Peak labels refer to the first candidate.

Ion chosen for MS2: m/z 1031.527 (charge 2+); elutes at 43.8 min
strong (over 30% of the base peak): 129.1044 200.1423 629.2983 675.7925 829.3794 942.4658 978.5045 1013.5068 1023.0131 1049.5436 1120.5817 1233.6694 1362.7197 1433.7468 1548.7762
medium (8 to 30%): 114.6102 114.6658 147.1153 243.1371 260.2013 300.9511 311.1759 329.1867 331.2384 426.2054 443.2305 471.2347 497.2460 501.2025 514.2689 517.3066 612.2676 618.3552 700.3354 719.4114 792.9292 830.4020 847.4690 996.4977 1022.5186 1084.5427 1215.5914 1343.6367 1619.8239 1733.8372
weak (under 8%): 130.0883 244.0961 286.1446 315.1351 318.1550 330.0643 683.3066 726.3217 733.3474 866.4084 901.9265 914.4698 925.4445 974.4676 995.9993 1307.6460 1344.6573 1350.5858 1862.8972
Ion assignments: [(147.1153, "y1 +K"), (260.2013, "y2 +I"), (331.2384, "y3 +A"), (517.3066, "y5 +GE"), (618.3552, "y6 +T"), (847.4690, "y8 +QT"), (978.5045, "y9 +M"), (1049.5436, "y10 +A"), (1120.5817, "y11 +A"), (1233.6694, "y12 +I"), (1362.7197, "y13 +E"), (1433.7468, "y14 +A"), (1548.7762, "y15 +D"), (1619.8239, "y16 +A"), (1862.8972, "y18 +EN"), (995.9993, "y19²⁺ +K"), (200.1423, "b2 +AK"), (329.1867, "b3 +E"), (443.2305, "b4 +N"), (514.2689, "b5 +A"), (629.2983, "b6 +D"), (700.3354, "b7 +A"), (829.3794, "b8 +E"), (942.4658, "b9 +I"), (1013.5068, "b10 +A"), (1084.5427, "b11 +A"), (1215.5914, "b12 +M"), (1343.6367, "b13 +Q"), (866.4084, "b17²⁺"), (901.9265, "b18²⁺ +A"), (129.1044, "y1-H2O"), (130.0883, "y1-NH3"), (311.1759, "b3-H2O"), (426.2054, "b4-NH3"), (497.2460, "b5-NH3"), (612.2676, "b6-NH3"), (683.3066, "b7-NH3"), (925.4445, "b9-NH3"), (914.4698, "a9"), (1022.5186, "parent-H2O²⁺"), (1023.0131, "parent-NH3²⁺"), (243.1371, "int. EI"), (244.0961, "int. EN"), (315.1351, "int. ENA"), (996.4977, "y19²⁺ M+1")]
Suggested sequence: AKENADAEIAAMQTTGEAIK - 0.99
Modified residues: none | Chemical formula: C85H144N24O33S | Intensity explained: 85% | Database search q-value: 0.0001 | Neutral mass: 2061.039 Da | Residues whose order the peaks leave open: G16-E17

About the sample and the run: Sample conditions: material: bacterial cells; medium: meat simulation medium; time: exponential growth phase. Digestion enzyme: trypsin. Spectra from Q Exactive HF-X, fragmentation method HCD.